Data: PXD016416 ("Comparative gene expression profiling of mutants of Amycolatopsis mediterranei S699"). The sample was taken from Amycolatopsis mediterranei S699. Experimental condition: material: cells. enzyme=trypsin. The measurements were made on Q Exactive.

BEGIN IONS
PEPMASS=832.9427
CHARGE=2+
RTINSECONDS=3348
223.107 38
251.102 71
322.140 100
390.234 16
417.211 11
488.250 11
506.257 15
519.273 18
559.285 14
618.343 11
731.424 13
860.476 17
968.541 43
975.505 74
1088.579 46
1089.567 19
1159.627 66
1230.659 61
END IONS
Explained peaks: y4 390.234, y5 +E 519.273, y6 +V 618.343, y7 +L 731.424, y8 +E 860.476, y9 +D 975.505, y9^2 488.250, y10 +L 1088.579, y11 +A 1159.627, y12 +A 1230.659, b2 +SY 251.102, b3 +A 322.140, b5 +LA 506.257, b4-H2O 417.211, b6-H2O 559.285, a2 223.107
Candidate peptides:
- SYALAALDELVESGVK, probability 0.99
Elemental formula: C74H121N17O26 | Bond coverage: 11 of 15 | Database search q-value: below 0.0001 | Organism: Amycolatopsis mediterranei | Precursor neutral mass: 1663.871 Da | Stretches of unproven order: S1-Y2, S13-K16